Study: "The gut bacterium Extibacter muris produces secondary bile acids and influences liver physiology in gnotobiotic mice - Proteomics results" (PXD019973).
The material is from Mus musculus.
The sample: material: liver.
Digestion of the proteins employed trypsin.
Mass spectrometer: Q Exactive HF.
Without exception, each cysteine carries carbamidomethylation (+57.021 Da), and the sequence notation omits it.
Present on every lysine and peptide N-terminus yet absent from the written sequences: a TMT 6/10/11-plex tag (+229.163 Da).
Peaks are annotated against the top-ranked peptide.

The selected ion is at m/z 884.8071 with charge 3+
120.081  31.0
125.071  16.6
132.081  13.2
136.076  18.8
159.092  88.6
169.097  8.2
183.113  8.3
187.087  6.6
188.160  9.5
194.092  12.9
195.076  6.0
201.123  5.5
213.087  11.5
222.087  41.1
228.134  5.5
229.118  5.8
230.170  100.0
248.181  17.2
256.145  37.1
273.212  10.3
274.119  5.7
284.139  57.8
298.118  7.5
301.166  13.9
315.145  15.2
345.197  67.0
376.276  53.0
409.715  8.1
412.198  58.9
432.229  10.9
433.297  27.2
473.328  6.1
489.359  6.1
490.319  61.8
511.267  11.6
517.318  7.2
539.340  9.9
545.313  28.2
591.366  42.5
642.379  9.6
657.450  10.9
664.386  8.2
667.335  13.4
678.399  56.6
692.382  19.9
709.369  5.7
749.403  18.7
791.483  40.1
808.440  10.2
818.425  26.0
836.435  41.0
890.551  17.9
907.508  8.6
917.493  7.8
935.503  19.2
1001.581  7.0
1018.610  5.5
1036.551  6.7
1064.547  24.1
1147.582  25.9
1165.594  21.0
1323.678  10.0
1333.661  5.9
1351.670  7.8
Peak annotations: 376.276 = y1 | 433.297 = y2 | 490.319 = y3 | 591.366 = y4 | 678.399 = y5 | 791.483 = y6 | 890.551 = y7 | 1018.610 = y8 | 345.197 = b1 | 432.229 = b2 | 545.313 = b3 | 692.382 = b4 | 749.403 = b5 | 836.435 = b6 | 935.503 = b7 | 1064.547 = b8 | 1165.594 = b9 | 1351.670 = b10 | 1001.581 = y8-NH3 | 818.425 = b6-H2O | 917.493 = b7-H2O | 1147.582 = b9-H2O | 1333.661 = b10-H2O | 517.318 = a3 | 664.386 = a4 | 808.440 = a6 | 907.508 = a7 | 1036.551 = a8 | 1323.678 = a10 | 183.113 = internal-SL-H2O | 201.123 = internal-SL | 228.134 = internal-QV | 229.118 = internal-VE | 256.145 = internal-WP-CO | 284.139 = internal-WP | 315.145 = internal-WQ | 412.198 = internal-PWQ | 511.267 = internal-PWQV | 120.081 = immonium F | 159.092 = immonium W | 230.170 = whole tag
Top candidate: N(deam)SLFGSVETWPWQVLSTGGK
Posterior probability: 99%
Other candidates: nothing close
Chemical formula: C117[13C]8H188N26[15N]2O35
Calculated mass: 2651.4001 Da
Precursor error: -0.2 ppm
Matched intensity: 81%
Protein: Heme-binding protein 1 (Hebp1, Q9R257)
Position in protein: 7-26
Order not fixed by the main ion series: P11-W12